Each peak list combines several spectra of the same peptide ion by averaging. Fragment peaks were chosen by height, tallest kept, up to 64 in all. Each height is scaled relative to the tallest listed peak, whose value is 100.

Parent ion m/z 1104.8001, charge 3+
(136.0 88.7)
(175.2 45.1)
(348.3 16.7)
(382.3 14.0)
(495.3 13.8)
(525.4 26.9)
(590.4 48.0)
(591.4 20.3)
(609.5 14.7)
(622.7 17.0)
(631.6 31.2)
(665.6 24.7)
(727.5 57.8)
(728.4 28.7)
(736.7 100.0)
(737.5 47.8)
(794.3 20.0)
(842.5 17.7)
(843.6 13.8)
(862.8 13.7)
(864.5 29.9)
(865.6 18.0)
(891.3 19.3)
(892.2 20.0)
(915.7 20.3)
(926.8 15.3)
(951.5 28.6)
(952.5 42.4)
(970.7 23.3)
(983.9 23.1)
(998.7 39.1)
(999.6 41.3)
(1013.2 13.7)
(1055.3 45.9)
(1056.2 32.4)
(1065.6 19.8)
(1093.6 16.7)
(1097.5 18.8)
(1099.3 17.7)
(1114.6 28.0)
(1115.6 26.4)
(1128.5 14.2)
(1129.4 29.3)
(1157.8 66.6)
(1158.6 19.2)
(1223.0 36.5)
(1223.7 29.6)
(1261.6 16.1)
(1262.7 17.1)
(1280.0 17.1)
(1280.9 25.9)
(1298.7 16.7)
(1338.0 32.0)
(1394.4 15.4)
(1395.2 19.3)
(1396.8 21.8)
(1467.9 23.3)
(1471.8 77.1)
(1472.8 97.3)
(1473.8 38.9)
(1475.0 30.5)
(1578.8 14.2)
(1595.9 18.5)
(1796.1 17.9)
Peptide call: GGYSC[Carbamidomethyl]NNDMGFLGSAGHDPLFYSHHSN[Deamidated]VDR
ID confidence: firm, 99%
Alternatives: none close
Modifications: carbamidomethylation on C5 and deamidation on N27 | Calculated mass: 3311.3785 Da | Intensity explained: 39% | Cleavages seen: 16 of 29 | Order not fixed by the main ion series: G1-C5, A15-D18, P19-L20, S23-H24, H25-D29
What each peak is:
mz,ion
175.2,y1
728.4,y6
952.5,y8
1115.6,y9
1262.7,y10
1472.8,y12
926.8,y16²⁺
970.7,y17²⁺
998.7,y18²⁺
1055.3,y19²⁺
1129.4,y20²⁺
1157.8,y21²⁺
1223.0,y22²⁺
1280.9,y23²⁺
1338.0,y24²⁺
525.4,b5
1097.5,y9-H2O
136.0,Y immonium
1473.8,y12 13C

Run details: The sample was taken from Zea mays. Precursors were fragmented using HCD. Fragment tolerance: 0.5 m/z.